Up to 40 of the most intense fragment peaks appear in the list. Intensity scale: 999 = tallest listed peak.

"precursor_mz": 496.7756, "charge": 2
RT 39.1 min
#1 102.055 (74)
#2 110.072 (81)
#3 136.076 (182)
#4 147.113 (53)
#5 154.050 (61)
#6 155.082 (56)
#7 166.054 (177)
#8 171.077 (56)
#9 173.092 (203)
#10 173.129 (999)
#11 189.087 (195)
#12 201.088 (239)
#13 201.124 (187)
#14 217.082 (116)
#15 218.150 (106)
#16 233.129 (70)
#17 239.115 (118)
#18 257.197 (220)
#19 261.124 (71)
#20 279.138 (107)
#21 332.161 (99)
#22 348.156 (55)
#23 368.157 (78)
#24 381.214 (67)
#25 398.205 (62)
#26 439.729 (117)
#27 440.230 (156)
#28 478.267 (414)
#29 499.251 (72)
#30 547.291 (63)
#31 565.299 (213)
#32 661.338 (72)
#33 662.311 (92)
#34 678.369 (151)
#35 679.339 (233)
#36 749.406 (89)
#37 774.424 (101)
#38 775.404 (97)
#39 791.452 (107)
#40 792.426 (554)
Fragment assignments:
mz,ion
147.113,y(1) +K
218.150,y(2) +A
381.214,y(3) +Y
478.267,y(4) +P
565.299,y(5) +S
679.339,y(6) +N
792.426,y(7) +L
201.124,b(2) +SI
775.404,b(7)
547.291,y(5)-18
661.338,y(6)-18
662.311,y(6)-17
173.129,a(2)
233.129,internal PY-28
261.124,internal PY
332.161,internal PYA
348.156,internal SPY
136.076,imm. Y
Rank 1: SILNSPYAK
How sure: 0.99
Mods: none; Formula: C45H73N11O14; Monoisotopic mass: 991.5338 Da; Precursor error: +2.8 ppm; Bonds covered: 7 of 8; Neutral mass: 991.537 Da

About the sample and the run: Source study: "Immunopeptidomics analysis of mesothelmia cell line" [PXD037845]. Sample: Homo sapiens. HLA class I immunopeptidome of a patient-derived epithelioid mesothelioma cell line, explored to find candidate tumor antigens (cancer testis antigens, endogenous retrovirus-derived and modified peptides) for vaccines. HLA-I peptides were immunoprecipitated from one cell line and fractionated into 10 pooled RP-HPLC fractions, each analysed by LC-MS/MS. Prep note: protease digestion skipped. Instrument: Orbitrap Fusion.